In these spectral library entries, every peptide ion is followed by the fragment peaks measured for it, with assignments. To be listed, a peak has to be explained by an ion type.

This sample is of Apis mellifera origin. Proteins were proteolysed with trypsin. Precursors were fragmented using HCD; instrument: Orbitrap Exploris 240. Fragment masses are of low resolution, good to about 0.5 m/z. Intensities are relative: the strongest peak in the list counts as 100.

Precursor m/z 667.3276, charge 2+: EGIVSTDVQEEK
(129.19, 7.8) = y1-H2O;
(147.18, 11.6) = y1;
(159.16, 9.7) = a2;
(169.17, 27.2) = b2-H2O;
(187.14, 93.2) = b2;
(258.22, 23.7) = y2-H2O;
(272.18, 16.1) = a3;
(276.28, 13.3) = y2;
(282.20, 16.0) = b3-H2O;
(300.27, 54.4) = b3;
(387.30, 32.6) = y3-H2O;
(405.22, 18.9) = y3;
(515.33, 14.1) = y4-H2O;
(516.29, 23.5) = y4-NH3;
(533.29, 27.6) = y4;
(534.29, 8.1) = y4 M+1;
(632.39, 35.4) = y5;
(633.36, 8.1) = y5 M+1;
(747.47, 17.8) = y6;
(848.49, 32.9) = y7;
(849.45, 12.8) = y7 M+1;
(917.54, 7.1) = y8-H2O;
(935.56, 100.0) = y8;
(936.53, 50.7) = y8 M+1;
(1034.62, 53.3) = y9;
(1035.59, 27.3) = y9 M+1
Match confidence: 0.99

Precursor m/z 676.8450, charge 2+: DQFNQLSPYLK
(120.18, 100.0) = imm. F;
(136.14, 94.3) = imm. Y;
(147.18, 41.3) = y1;
(226.16, 28.2) = b2-H2O;
(227.14, 49.8) = b2-NH3;
(243.17, 25.3) = y2-NH3;
(244.16, 87.5) = b2;
(260.30, 38.1) = y2;
(374.23, 24.8) = b3-NH3;
(520.40, 73.8) = y4;
(607.44, 35.1) = y5
Match confidence: 0.99